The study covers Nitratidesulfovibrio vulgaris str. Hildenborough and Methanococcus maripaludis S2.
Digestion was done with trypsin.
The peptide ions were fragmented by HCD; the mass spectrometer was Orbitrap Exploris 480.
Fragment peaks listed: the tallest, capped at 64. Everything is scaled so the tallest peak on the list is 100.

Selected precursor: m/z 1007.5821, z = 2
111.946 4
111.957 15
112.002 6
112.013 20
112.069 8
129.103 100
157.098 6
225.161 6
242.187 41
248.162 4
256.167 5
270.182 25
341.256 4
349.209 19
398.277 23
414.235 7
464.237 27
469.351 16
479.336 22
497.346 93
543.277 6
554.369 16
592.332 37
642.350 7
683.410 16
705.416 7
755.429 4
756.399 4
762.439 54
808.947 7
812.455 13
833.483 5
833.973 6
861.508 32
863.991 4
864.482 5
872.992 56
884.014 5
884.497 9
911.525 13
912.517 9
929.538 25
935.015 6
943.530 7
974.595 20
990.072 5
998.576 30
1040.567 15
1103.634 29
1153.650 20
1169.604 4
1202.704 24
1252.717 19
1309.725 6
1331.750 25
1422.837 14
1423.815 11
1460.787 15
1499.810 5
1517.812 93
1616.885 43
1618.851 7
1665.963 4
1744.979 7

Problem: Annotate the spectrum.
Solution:
  248.162 y_2
  349.209 y_3
  464.237 y_4
  592.332 y_5
  705.416 y_6
  762.439 y_7
  861.508 y_8
  974.595 y_9
  1103.634 y_10
  1202.704 y_11
  1331.750 y_12
  1460.787 y_13
  1517.812 y_14
  1616.885 y_15
  808.947 y_15^2
  1744.979 y_16
  872.992 y_16^2
  929.538 y_17^2
  157.098 b_2
  270.182 b_3
  398.277 b_4
  497.346 b_5
  554.369 b_6
  683.410 b_7
  812.455 b_8
  911.525 b_9
  1040.567 b_10
  1153.650 b_11
  1252.717 b_12
  1422.837 b_14
  1665.963 b_16
  833.483 b_16^2
  1499.810 y_14-H2O
  863.991 y_16-H2O^2
  864.482 y_16-NH3^2
  479.336 b_5-H2O
  129.103 a_2
  242.187 a_3
  469.351 a_5
  998.576 precursor-H2O^2
  341.256 internal VIK
  414.235 internal KVGE

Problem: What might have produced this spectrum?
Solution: GVIKVGEEVEIVGIKDTTK
Certainty: 99%

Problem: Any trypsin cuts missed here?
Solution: The chain stayed uncut after K4 and K15, which makes 2.

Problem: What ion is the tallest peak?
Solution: m/z 129.103 is assigned as a_2, that is, the first 2 residues (GV), charge 1+, minus CO.

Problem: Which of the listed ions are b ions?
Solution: b2, b3, b4, b5, b6, b7, b8, b9, b10, b11, b12, b14 and b16.

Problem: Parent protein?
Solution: Elongation factor Tu (tuf, Q727D5, Nitratidesulfovibrio vulgaris), residues 238 to 256.